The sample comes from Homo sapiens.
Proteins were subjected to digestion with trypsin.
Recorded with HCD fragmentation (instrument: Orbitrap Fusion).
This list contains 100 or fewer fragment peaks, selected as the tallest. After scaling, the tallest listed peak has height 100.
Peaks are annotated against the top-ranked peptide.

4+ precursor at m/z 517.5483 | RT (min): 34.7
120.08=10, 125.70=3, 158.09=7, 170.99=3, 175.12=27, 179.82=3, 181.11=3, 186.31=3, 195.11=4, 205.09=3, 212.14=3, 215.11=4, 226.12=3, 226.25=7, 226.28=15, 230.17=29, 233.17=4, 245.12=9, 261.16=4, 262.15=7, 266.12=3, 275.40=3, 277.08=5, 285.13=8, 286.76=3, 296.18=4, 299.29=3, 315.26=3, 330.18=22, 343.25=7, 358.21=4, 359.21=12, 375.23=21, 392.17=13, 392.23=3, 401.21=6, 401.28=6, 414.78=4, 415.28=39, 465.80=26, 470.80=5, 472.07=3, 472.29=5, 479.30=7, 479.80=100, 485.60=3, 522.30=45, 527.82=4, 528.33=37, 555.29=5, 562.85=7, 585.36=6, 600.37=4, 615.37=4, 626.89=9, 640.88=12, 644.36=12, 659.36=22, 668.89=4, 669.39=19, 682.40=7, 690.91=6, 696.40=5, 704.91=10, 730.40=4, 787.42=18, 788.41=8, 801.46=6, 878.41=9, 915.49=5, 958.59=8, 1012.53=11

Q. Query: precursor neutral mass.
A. (m/z − 1.00728) × 4 = 2066.164 Da.

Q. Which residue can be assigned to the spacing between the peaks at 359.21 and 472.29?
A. The gap is 113.08, which matches leucine or isoleucine (L/I), residue mass 113.08.

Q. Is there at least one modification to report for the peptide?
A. Yes, it carries a TMT 6/10/11-plex tag on the N-terminus and a TMT 6/10/11-plex tag on K3.

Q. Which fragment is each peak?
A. imm(F) (120.08), y1-NH3 (158.09), y1 (175.12), internal PP (195.11), internal PQ (226.12), whole tag (230.17), internal FL-CO (233.17), y2-NH3 (245.12), internal FL (261.16), y2 (262.15), internal HF (285.13), y5²⁺ (330.18), y3-NH3 (358.21), b1 (359.21), y3 (375.23), b3²⁺ (415.28), b4-H2O²⁺ (470.80), b2 (472.29), b4²⁺ (479.80), y4 (522.30), b5²⁺ (528.33), b7²⁺ (640.88), y5 (659.36), b8²⁺ (669.39), b9-NH3²⁺ (696.40), b9²⁺ (704.91), y6 (730.40), y7 (787.42), b4 (958.59), y9 (1012.53)

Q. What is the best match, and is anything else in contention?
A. (tmt)-ELK(tmt)EPPQGAHFLSR, 0.99

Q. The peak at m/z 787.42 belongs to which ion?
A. mz=787.42; ion=y7; description=the last 7 residues (GAHFLSR), charge 1+